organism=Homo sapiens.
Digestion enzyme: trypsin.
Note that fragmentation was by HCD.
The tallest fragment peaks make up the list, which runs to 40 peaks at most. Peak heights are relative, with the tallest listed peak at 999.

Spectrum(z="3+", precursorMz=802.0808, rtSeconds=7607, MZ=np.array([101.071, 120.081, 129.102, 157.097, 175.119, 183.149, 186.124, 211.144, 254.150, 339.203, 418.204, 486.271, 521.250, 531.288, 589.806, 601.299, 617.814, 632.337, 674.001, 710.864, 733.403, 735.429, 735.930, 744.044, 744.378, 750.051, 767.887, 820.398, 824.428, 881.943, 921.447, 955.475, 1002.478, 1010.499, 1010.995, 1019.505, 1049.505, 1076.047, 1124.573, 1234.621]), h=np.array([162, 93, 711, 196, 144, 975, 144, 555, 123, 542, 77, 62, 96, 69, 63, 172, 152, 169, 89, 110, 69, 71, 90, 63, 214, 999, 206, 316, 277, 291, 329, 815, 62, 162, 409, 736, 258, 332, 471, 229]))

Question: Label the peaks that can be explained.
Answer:
y1: 175.12
y3: 418.20
y4: 531.29
y5: 632.34
y7: 820.40
y8: 921.45
y9: 1049.51
y11: 1234.62
y11 2+: 617.81
y13 2+: 710.86
y14 2+: 767.89
y15 2+: 824.43
y16 2+: 881.94
y17 2+: 955.48
y18 2+: 1019.51
y19 2+: 1076.05
y20 2+: 1124.57
y20 3+: 750.05
b2: 157.10
b3: 254.15
y18-H2O 2+: 1010.50
y18-NH3 2+: 1011.00
a2: 129.10
internal PL-CO: 183.15
internal GK: 186.12
internal PL: 211.14
internal PLQ: 339.20
internal PLQF: 486.27
internal PLQFD: 601.30
imm Q: 101.07
imm F: 120.08

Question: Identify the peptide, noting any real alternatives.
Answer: GVPLQFDINSVGKQTGMTLNER
P(correct): 99%